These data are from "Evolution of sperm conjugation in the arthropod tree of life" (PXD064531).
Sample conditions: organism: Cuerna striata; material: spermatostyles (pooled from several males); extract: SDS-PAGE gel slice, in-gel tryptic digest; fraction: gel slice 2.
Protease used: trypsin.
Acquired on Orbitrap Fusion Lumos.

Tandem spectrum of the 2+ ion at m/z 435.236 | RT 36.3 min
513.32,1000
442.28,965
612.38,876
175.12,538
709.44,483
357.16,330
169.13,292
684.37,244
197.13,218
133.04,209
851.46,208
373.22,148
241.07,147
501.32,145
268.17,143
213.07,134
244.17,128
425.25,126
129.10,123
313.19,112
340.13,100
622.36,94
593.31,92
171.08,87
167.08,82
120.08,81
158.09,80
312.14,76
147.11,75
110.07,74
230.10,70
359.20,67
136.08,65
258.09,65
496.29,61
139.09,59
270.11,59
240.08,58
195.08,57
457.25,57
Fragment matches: {"133.04": "a1", "158.09": "y1-NH3", "169.13": "int(PV-CO)", "175.12": "y1", "197.13": "int(PV)", "230.10": "a2", "240.08": "b2-H2O", "258.09": "b2", "268.17": "int(PVA)", "357.16": "b3", "425.25": "y4-NH3", "442.28": "y4", "496.29": "y5-NH3", "513.32": "y5", "612.38": "y6", "709.44": "y7"}
What it could be:
#1 C[Carbamidomethyl]PVAPVAR (0.99)
Modifications: carbamidomethylation on C1 | Bonds covered: 5 of 7 | Neutral mass: 868.457 Da